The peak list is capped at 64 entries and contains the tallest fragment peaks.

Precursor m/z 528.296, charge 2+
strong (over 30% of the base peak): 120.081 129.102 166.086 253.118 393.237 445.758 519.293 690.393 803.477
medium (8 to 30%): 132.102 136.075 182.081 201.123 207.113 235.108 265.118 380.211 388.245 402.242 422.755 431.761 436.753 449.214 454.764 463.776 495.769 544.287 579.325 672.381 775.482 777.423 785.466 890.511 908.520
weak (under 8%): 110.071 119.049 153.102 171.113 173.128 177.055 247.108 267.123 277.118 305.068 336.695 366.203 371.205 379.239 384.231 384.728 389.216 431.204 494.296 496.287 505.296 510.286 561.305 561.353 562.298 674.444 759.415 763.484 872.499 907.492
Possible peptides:
1. EYRIKISF [99%]
PTMs: none | Chemical formula: C50H78N12O13 | Theoretical neutral mass: 1054.5811 Da | Explained intensity: 70% | Cleavages seen: 7 of 7 | Protein: Rho GDP-dissociation inhibitor 1 (ARHGDIA, P52565) | Residues: 109-116 | Measured neutral mass: 1054.577 Da | Stretches of unproven order: none
Ion assignments:
| m/z | ion |
|---|---|
| 166.086 | y1 |
| 253.118 | y2 |
| 366.203 | y3 |
| 494.296 | y4 |
| 763.484 | y6 |
| 463.776 | y7(2+) |
| 449.214 | b3 |
| 562.298 | b4 |
| 690.393 | b5 |
| 803.477 | b6 |
| 402.242 | b6(2+) |
| 890.511 | b7 |
| 445.758 | b7(2+) |
| 235.108 | y2-H2O |
| 431.204 | b3-H2O |
| 544.287 | b4-H2O |
| 672.381 | b5-H2O |
| 336.695 | b5-H2O(2+) |
| 785.466 | b6-H2O |
| 393.237 | b6-H2O(2+) |
| 872.499 | b7-H2O |
| 436.753 | b7-H2O(2+) |
| 265.118 | a2 |
| 775.482 | a6 |
| 519.293 | precursor-H2O(2+) |
| 173.128 | int IS-CO |
| 201.123 | int IS |
| 561.353 | int YRIK |
| 120.081 | immonium F |
| 136.075 | immonium Y |

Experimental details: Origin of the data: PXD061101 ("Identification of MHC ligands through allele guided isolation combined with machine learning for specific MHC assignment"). Organism of origin: Homo sapiens. Sample details: strain: LP-1; material: cell line MHC class I immunopeptides; extract: 35% acetonitrile C18 elution. Take into account that no protease digestion was applied to these peptides. Instrument used: Q Exactive. Fragmentation used: HCD.